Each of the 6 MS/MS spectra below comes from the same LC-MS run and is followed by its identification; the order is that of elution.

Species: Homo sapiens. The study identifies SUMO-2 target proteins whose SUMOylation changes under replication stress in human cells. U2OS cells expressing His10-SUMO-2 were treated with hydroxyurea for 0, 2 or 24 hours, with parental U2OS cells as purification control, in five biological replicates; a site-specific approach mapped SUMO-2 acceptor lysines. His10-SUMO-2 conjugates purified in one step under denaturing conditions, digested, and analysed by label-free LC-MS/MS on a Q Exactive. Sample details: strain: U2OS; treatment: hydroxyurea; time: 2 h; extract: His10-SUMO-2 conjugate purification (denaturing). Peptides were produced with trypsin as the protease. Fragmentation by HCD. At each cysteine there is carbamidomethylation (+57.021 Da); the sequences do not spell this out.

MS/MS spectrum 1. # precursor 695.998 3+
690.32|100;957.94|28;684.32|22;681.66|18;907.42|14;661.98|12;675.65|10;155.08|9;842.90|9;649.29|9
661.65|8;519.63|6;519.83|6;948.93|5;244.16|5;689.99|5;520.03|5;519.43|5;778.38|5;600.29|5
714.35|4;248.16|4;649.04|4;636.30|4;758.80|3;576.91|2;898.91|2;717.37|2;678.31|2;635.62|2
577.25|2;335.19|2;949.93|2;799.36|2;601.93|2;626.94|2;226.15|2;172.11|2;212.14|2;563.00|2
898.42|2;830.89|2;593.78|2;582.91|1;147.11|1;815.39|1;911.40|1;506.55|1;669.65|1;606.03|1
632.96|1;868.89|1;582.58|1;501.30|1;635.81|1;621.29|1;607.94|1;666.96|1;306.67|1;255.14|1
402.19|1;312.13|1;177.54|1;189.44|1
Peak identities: 147.11 (y1+ +K), 248.16 (y2+ +T), 335.19 (y3+ +S), 714.35 (y6+ +NQH), 815.39 (y7+ +T), 635.81 (y11++), 778.38 (y13++ +ER), 842.90 (y14++ +E), 907.42 (y15++ +E), 957.94 (y16++ +T), 172.11 (b1+ +(+43.01)-K), 636.30 (b10++), 898.91 (y15-NH3++), 948.93 (y16-H2O++), 255.14 (b2-H2O+), 799.36 (b6-NH3+), 577.25 (b9-NH3++), 678.31 (b11-NH3++), 911.40 (b15-NH3++), 689.99 (precursor-H2O+++), 690.32 (precursor-NH3+++)
Interpretation: (+43.01)-KTEEERPQETTNQHSTK (high, 99%)

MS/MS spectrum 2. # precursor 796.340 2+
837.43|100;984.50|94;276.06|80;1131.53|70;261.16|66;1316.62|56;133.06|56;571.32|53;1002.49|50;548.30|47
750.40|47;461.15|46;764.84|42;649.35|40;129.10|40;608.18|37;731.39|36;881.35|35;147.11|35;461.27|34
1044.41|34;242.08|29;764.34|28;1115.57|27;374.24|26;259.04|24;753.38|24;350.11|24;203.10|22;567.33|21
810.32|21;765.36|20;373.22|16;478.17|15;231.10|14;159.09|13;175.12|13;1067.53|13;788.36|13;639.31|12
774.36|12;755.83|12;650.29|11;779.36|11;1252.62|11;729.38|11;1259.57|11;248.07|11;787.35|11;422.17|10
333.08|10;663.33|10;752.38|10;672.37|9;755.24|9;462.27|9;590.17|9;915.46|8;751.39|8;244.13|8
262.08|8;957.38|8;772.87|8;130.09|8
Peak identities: 147.11 (y1+ +K), 261.16 (y2+ +N), 374.24 (y3+ +L), 461.27 (y4+ +S), 548.30 (y5+ +S), 649.35 (y6+ +T), 750.40 (y7+ +T), 837.43 (y8+ +S), 984.50 (y9+ +F), 1131.53 (y10+ +M(+15.99)), 1316.62 (y12+ +GQ), 276.06 (b2+ +DC), 333.08 (b3+ +G), 461.15 (b4+ +Q), 608.18 (b5+ +M(+15.99)), 755.24 (b6+ +F), 129.10 (y1-H2O+), 130.09 (y1-NH3+), 244.13 (y2-NH3+), 1067.53 (y10-CH4SO+), 1252.62 (y12-CH4SO+), 590.17 (b5-H2O+), 248.07 (a2+), 764.34 (precursor-CH4SO++), 203.10 (internal TT), 764.84 (precursor-CH4SO++ M+1)
Interpretation: DCGQM(+15.99)FSTTSSLNK (high, 99%)

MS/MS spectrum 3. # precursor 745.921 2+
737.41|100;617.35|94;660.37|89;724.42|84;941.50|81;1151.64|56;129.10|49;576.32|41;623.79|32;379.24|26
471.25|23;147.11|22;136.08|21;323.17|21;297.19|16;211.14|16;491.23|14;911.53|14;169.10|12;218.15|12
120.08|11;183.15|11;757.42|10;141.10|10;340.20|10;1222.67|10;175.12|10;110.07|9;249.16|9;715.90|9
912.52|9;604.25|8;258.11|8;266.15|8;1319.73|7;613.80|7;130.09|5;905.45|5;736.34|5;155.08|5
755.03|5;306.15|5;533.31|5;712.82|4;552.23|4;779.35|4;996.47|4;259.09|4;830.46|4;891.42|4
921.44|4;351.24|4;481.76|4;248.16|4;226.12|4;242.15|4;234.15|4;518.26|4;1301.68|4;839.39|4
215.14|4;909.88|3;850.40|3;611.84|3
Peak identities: 147.11 (y1+ +K), 218.15 (y2+ +A), 660.37 (y7+), 757.42 (y8+ +P), 941.50 (y10+ +PS), 471.25 (y10++), 1151.64 (y12+ +PL), 576.32 (y12++), 1222.67 (y13+ +A), 611.84 (y13++), 1319.73 (y14+ +P), 340.20 (b3+ +(+43.01)-KPA), 129.10 (y1-H2O+), 130.09 (y1-NH3+), 323.17 (b3-NH3+), 533.31 (b5-NH3+), 737.41 (precursor-NH3++), 141.10 (internal PA-CO), 155.08 (internal PG), 169.10 (internal PA), 183.15 (internal PL-CO), 211.14 (internal PL), 266.15 (internal PAP), 379.24 (internal PAPL)
Interpretation: (+43.01)-KPAPLPSPGLNSAAK (fairly high, 90%); alternatively K(+43.01)PAPLPSPGLNSAAK (very low, 5%)
Too few site-determining ions to place the modification firmly.

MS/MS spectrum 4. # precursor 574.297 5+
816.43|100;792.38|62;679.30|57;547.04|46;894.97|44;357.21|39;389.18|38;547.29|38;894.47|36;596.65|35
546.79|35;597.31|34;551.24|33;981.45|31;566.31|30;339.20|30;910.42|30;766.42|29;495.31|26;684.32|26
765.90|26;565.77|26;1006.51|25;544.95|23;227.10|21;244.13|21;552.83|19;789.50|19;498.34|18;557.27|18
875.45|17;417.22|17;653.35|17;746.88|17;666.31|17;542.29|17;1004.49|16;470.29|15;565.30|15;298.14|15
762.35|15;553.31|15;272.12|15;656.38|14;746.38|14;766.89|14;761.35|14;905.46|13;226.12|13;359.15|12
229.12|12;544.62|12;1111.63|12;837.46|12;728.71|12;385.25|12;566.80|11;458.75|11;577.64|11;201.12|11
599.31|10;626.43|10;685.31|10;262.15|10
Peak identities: 656.38 (y5+), 816.43 (y6+ +C), 765.90 (y12++), 544.62 (y13+++ +T), 577.64 (y14+++ +V), 894.47 (y15++ +G), 596.65 (y15+++), 653.35 (y17+++ +AV), 728.71 (y19+++ +PE), 684.32 (b6+), 910.42 (b8+ +PE), 981.45 (b9+ +A), 666.31 (b6-H2O+), 298.14 (internal PEA), 357.21 (internal VGVT), 544.95 (y13+++ M+1), 894.97 (y15++ M+1)
Interpretation: (-17.03)-QKEEVSPEAVGVTSQRPVFCPFHKK (fairly high, 90%)

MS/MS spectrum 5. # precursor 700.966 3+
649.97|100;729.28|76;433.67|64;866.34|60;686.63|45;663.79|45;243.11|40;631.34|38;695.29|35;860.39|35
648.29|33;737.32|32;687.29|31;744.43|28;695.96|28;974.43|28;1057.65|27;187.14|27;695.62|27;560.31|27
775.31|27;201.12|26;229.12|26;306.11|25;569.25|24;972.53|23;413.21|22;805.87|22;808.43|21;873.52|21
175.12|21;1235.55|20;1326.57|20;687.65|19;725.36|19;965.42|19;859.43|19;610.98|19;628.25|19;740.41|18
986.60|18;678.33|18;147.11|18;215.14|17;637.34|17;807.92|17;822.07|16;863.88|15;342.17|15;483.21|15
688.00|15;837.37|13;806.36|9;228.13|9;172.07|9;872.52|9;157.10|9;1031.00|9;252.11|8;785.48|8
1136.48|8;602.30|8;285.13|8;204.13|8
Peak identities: 175.12 (y1+ +R), 569.25 (y4+ +SFC), 285.13 (y4++), 729.28 (y5+ +C), 866.34 (y6+ +H), 433.67 (y6++), 965.42 (y7+ +V), 483.21 (y7++), 1326.57 (y10+ +PTY), 663.79 (y10++), 737.32 (y11++ +F), 805.87 (y12++ +H), 648.29 (y15+++ +FAN), 306.11 (b2+ +(+43.01)-DF), 628.25 (b5+ +ANH), 775.31 (b6+ +F), 1136.48 (b9+ +PTY), 1235.55 (b10+ +V), 695.29 (precursor-NH3+++)
Interpretation: (+43.01)-DFANHFPTYVHCSFCR (high, 99%)

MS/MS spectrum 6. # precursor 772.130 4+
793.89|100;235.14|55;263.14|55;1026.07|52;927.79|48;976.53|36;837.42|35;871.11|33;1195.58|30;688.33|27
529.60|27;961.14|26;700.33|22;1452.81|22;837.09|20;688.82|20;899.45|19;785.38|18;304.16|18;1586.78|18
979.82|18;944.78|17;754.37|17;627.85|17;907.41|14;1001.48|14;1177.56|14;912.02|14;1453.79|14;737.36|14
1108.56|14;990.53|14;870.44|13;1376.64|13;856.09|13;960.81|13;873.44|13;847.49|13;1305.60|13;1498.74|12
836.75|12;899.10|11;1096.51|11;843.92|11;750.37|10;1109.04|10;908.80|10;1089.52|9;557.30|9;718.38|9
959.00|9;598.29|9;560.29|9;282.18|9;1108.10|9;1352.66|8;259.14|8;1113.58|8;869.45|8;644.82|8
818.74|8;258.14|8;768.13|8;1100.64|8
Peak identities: 688.33 (y5+), 873.44 (y7+ +GK), 1089.52 (y9+ +SE), 1305.60 (y11+ +TD), 1376.64 (y12+ +A), 688.82 (y12++), 1586.78 (y14+ +PI), 793.89 (y14++), 529.60 (y14+++), 927.79 (y24+++), 960.81 (y25+++ +V), 979.82 (y26+++ +G), 304.16 (b3+ +FGV), 869.45 (b8+), 700.33 (b12++), 1498.74 (b13+ +V), 258.14 (y2-H2O+), 785.38 (y14-NH3++), 282.18 (internal PIA), 961.14 (y25+++ M+1)
Interpretation: FGVSELVHLCEQVPIATDSEGKPWEEK picked at isotope +1 (fairly high, 90%)